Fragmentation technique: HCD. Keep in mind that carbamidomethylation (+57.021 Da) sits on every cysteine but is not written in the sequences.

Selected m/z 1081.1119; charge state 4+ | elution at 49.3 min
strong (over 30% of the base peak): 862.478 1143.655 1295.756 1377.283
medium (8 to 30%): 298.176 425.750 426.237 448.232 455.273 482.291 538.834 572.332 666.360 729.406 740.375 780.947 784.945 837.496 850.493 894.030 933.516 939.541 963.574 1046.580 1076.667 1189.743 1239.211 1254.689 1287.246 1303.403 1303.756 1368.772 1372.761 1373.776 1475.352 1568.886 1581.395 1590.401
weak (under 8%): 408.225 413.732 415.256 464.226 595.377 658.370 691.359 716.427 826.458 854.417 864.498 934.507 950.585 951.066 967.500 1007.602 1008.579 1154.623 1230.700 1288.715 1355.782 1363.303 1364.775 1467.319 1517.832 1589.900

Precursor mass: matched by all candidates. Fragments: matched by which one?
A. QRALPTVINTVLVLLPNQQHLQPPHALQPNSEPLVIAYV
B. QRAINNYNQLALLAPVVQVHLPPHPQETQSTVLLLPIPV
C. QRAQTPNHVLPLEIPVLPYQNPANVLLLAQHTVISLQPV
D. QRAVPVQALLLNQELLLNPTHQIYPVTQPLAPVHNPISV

QRAVPVQALLLNQELLLNPTHQIYPVTQPLAPVHNPISV, option D. Count the b and y ions that match: 1 for A, 0 for B, 0 for C and 30 for D.

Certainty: 99%
Interpreted peaks: int(PVT) = 298.176, y_4+ = 415.256, b_8++ = 425.750, int(LNPT) = 426.237, int(PVHN) = 448.232, b_4+ = 455.273, int(PTHQ) = 464.226, b_9++ = 482.291, b_10++ = 538.834, y_11++ = 572.332, b_11++ = 595.377, int(PVHNPI) = 658.370, y_6+ = 666.360, b_13++ = 716.427, int(PTHQIY) = 740.375, b_14++ = 780.947, y_15++ = 784.945, b_15++ = 837.496, b_8+ = 850.493, y_8+ = 862.478, b_16++ = 894.030, y_9+ = 933.516, b_17++ = 950.585, b_9+ = 963.574, b_18++ = 1007.602, b_10+ = 1076.667, y_11+ = 1143.655, y_21++ = 1154.623, b_11+ = 1189.743, b_22-NH3++ = 1230.700, b_22++ = 1239.211, y_12-NH3+ = 1254.689, b_23-NH3++ = 1287.246, b_23++ = 1295.756, b_24-NH3++ = 1368.772, y_13+ = 1372.761, y_13+ M+1 = 1373.776, b_24++ = 1377.283, b_26++ = 1475.352, y_15+ = 1568.886, b_28-NH3++ = 1581.395, b_28++ = 1589.900, b_28++ M+1 = 1590.401